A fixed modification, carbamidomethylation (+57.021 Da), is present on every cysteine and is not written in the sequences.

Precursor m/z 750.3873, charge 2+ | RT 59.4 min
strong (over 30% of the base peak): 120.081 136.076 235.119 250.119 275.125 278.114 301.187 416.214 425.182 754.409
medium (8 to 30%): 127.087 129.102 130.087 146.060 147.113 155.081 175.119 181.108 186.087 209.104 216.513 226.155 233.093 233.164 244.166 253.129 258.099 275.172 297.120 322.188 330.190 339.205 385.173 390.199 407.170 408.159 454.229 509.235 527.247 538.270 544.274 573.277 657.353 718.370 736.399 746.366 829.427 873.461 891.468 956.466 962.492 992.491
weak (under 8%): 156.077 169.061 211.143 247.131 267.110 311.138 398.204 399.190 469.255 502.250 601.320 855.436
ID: NYFLAHPLQN[Deamidated]GPK
Est. probability: 0.99
Could also be: none found
Calculated monoisotopic mass: 1498.7569 Da | Precursor mass error: +2.1 ppm | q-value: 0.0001 | Protein match: N-acetylmuramoyl-L-alanine amidase (amiB, B4F202) | Measured neutral mass: 1498.760 Da | Order not fixed by the main ion series: N1-Y2
Peak assignments: y1 147.113, y2 244.166, y3 301.187, y4 416.214, y5 544.274, y6 657.353, y7 754.409, y8 891.468, b2 278.114, b3 425.182, b4 538.270, b6 746.366, y1-H2O 129.102, y1-NH3 130.087, y2-H2O 226.155, y4-H2O 398.204, y4-NH3 399.190, y5-NH3 527.247, b3-H2O 407.170, b3-NH3 408.159, a2 250.119, a6 718.370, internal GP-CO 127.087, internal GP 155.081, internal AH-CO 181.108, internal AH 209.104, internal PL 211.143, internal HP 235.119, internal YF 311.138, internal LAH 322.188, internal PLQ 339.205, internal PLQN[Deamidated] 454.229, internal FLAH 469.255, imm. F 120.081, imm. Y 136.076

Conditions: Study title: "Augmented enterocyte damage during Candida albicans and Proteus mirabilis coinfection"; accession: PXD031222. Species listed for the study: Candida albicans and Proteus mirabilis HI4320. Experimental condition: strain: HI4320; medium: KBM cell culture medium; treatment: none (unconditioned medium); time: 5 h. Peptides were generated by digestion with trypsin. Measured on Q Exactive HF.